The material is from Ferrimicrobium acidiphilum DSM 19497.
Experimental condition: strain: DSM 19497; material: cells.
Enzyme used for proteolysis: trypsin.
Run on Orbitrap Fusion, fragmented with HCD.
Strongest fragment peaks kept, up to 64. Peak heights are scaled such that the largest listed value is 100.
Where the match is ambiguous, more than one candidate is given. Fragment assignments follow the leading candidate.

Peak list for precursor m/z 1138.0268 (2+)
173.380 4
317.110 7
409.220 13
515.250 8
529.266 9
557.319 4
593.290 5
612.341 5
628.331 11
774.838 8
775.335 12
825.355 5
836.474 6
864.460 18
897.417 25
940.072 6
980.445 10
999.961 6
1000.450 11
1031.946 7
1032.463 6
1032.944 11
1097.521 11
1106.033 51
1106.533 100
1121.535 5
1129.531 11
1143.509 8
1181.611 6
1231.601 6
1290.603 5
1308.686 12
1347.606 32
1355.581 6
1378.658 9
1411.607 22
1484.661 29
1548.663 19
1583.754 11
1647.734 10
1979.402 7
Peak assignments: 409.22 (y3+), 897.42 (y7+), 1411.61 (y11+), 1548.66 (y12+), 774.84 (y12++), 1647.73 (y13+), 1031.95 (y17++), 529.27 (b5+), 628.33 (b6+), 864.46 (b8+), 1231.60 (b11+), 1378.66 (b12+), 1143.51 (y9-CH4SO+), 1347.61 (y11-CH4SO+), 1484.66 (y12-CH4SO+), 999.96 (y17-CH4SO++), 1106.03 (precursor-CH4SO++), 1129.53 (precursor-NH3++), 317.11 (int(SND)), 775.34 (y12++ 13C), 1106.53 (precursor-CH4SO++ 13C)
Likeliest peptide: LVSNDVVHGFYM(+15.99)PEFDFSR
How sure: good, 90%
Lower-ranked matches: none found
Molecular formula: C104H147N25O31S
Monoisotopic mass: 2274.0416 Da
Precursor error: -1.1 ppm
Bond coverage: 8 of 18
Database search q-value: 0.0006
Precursor neutral mass: 2274.039 Da